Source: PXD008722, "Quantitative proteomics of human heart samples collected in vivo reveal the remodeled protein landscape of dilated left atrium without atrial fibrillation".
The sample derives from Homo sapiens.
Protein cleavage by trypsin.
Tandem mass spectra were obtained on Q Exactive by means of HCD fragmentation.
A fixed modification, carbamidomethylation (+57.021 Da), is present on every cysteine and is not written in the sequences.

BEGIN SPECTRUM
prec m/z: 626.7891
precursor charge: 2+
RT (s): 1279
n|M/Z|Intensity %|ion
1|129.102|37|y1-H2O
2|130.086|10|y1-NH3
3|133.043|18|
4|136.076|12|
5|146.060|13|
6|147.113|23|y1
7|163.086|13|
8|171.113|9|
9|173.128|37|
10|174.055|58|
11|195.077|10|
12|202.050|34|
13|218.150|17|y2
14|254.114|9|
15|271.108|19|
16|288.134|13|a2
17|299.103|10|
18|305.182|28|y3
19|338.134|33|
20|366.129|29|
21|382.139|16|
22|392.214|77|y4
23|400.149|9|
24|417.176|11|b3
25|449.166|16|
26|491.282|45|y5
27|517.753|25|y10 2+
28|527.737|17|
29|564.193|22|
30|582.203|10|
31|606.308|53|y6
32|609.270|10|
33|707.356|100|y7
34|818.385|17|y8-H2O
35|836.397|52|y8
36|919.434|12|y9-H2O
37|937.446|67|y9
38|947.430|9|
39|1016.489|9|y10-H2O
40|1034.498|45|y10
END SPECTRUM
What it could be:
- W(diox)PTETDVSSAK	probable
Modifications: dioxidation on W1
Molecular formula: C53H81N13O22
Error: +1.4 ppm
Share of listed intensity explained: 61%
Backbone bonds with an ion: 10 of 10
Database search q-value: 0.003
Measured neutral mass: 1251.564 Da
Order not fixed by the main ion series: none